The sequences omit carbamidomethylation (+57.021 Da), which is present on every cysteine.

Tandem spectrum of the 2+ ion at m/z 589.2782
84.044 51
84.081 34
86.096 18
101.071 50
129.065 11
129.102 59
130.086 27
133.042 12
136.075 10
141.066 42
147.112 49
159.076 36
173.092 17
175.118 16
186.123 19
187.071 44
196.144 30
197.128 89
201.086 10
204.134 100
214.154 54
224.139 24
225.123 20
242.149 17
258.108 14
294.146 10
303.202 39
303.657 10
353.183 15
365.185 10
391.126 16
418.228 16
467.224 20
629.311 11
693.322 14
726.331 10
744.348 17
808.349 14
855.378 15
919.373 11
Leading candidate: QLQDM(ox)QDVGK, very strong, 99%
Calculated monoisotopic mass: 1176.5445 Da; Cleavages seen: 7 of 9; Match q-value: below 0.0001
Interpreted peaks: 204.13: y_2, 129.10: y_1-H2O, 214.15: a_2, 84.04: imm(Q-NH3), 101.07: a_1, 147.11: y_1, 303.20: y_3, 84.08: imm(K-NH3), 130.09: y_1-NH3, 224.14: b_2-H2O, 467.22: b_4-H2O, 225.12: b_2-NH3, 186.12: y_2-H2O, 86.10: imm(L/I), 242.15: b_2, 744.35: y_7-CH4SO, 391.13: QDM(ox) internal, 418.23: y_4, 353.18: b_3-NH3, 808.35: y_7, 693.32: y_6, 919.37: y_8-NH3

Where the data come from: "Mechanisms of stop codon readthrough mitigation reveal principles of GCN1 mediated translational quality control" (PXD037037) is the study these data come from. Species in the dataset: Caenorhabditis elegans and Homo sapiens. Cleaved with trypsin. Fragment spectra were generated by HCD and measured on Q Exactive HF.